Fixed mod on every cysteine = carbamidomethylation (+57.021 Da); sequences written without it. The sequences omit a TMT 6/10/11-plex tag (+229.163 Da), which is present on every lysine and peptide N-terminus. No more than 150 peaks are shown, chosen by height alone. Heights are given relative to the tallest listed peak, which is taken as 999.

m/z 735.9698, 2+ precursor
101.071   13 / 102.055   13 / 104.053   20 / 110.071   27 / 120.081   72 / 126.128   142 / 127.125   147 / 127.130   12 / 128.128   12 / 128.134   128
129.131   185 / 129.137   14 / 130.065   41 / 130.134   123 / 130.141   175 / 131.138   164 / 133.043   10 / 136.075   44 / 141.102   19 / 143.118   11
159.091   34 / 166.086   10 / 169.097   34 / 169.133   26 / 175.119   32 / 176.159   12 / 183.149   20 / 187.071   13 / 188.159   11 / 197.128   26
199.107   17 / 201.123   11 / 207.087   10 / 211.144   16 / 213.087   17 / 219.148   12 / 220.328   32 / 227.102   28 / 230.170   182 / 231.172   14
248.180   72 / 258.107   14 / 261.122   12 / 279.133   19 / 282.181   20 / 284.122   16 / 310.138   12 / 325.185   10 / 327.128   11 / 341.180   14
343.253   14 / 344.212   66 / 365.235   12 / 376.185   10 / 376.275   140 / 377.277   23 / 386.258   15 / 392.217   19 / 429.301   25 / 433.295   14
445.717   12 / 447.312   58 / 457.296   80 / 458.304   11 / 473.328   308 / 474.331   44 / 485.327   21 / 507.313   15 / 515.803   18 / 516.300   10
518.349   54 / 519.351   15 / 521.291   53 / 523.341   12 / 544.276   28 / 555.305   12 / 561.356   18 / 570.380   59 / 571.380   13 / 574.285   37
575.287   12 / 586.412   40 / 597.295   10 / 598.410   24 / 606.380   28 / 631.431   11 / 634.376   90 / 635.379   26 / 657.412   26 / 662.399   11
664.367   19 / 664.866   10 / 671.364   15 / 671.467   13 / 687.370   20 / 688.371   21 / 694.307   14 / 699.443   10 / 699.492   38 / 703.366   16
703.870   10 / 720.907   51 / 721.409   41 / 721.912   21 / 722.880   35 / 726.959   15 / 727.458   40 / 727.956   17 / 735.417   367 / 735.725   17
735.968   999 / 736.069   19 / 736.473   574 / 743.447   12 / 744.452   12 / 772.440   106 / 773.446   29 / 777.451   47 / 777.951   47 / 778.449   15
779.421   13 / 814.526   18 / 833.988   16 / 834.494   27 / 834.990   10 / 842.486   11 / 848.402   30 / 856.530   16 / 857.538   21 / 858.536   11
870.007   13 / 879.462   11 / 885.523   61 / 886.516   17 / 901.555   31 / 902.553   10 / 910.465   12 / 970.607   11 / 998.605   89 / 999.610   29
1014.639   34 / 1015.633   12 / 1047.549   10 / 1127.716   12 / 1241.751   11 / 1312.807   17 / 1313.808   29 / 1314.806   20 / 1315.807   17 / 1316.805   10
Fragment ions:
* 376.275 = y1+ +K
* 473.328 = y2+ +P
* 586.412 = y3+ +L
* 699.492 = y4+ +L
* 814.526 = y5+ +D
* 901.555 = y6+ +S
* 1014.639 = y7+ +L
* 1127.716 = y8+ +I
* 344.212 = b1+ +N
* 457.296 = b2+ +I
* 570.380 = b3+ +L
* 657.412 = b4+ +S
* 772.440 = b5+ +D
* 885.523 = b6+ +L
* 998.605 = b7+ +L
* 429.301 = a2+
* 970.607 = a7+
* 726.959 = precursor-H2O++
* 727.458 = precursor-NH3++
* 735.968 = precursor++
* 230.170 = tag ion
* 126.128 = reporter
* 127.125 = reporter
* 127.130 = reporter
* 128.128 = reporter
* 128.134 = reporter
* 129.131 = reporter
* 129.137 = reporter
* 130.134 = reporter
* 130.141 = reporter
* 131.138 = reporter
* 231.172 = tag ion isotope
* 377.277 = y1+ isotope
* 458.304 = b2+ isotope
* 474.331 = y2+ isotope
* 571.380 = b3+ isotope
* 727.956 = precursor-NH3++ isotope
* 736.473 = precursor++ isotope
* 773.446 = b5+ isotope
* 902.553 = y6+ isotope
* 999.610 = b7+ isotope
Sequences that fit:
1) NILSDLLPK | 99%
Modified residues: only the fixed ones
Monoisotopic mass: 1469.9223 Da
Cleavages seen: 8 of 8
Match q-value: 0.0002
Organism: Oceanidesulfovibrio marinus

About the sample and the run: Species sampled: Oceanidesulfovibrio marinus. Sample conditions: run type: fraction series; strain: CS1; material: cells. Peptides were generated by digestion with trypsin. The mass spectrometer used was Q Exactive Plus, with HCD as the fragmentation method.